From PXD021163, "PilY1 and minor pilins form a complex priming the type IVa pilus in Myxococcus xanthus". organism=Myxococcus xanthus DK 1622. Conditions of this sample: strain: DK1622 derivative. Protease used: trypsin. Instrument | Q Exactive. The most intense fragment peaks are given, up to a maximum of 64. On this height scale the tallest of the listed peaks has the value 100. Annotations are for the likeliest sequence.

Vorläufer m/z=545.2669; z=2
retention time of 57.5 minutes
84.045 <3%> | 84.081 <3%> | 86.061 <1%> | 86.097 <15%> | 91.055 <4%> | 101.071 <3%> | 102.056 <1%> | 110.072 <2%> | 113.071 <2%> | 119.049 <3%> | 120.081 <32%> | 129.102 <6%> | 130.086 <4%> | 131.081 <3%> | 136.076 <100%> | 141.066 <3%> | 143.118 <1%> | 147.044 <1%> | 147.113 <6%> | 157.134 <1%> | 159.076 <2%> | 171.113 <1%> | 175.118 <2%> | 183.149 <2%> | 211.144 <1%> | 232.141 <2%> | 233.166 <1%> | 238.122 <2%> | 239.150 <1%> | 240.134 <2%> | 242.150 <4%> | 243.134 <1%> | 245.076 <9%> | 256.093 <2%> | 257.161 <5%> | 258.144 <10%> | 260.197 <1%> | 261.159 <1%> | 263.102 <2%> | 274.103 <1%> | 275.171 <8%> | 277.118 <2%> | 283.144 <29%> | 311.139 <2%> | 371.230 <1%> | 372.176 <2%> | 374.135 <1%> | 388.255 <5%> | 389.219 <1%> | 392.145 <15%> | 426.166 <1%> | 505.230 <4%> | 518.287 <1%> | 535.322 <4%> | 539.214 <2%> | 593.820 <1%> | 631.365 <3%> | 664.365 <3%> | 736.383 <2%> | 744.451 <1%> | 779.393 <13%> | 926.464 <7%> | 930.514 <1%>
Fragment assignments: 84.045 imm. E-H2O, 84.081 imm. K-NH3, 86.097 imm. L/I, 101.071 imm. Q, 102.056 imm. E, 120.081 imm. F, 129.102 y1-H2O, 130.086 y1-NH3, 136.076 imm. Y, 147.113 y1, 233.166 int FL-CO, 242.150 int LQ, 245.076 int DE, 257.161 y2-H2O, 258.144 y2-NH3, 261.159 int FL, 263.102 int FD, 275.171 y2, 277.118 int EF, 283.144 a2, 311.139 b2, 371.230 y3-NH3, 374.135 int FDE-H2O, 388.255 y3, 389.219 int FLQ, 392.145 int FDE, 426.166 b3, 505.230 int DEFL, 535.322 y4, 539.214 int FDEF, 664.365 y5, 779.393 y6, 926.464 y7
Interpretation: YFDEFLQK
ID confidence: 99%
Modifications: none; Mass error: +1.3 ppm; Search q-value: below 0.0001; Taxon: Myxococcus xanthus; Stretches of unproven order: none
Likely co-fragmented peptide: GTDALLEEIK (2+, m/z 544.80): 159.076 b2, 260.197 y2, 274.103 b3, 631.365 y5, 744.451 y6, 930.514 y8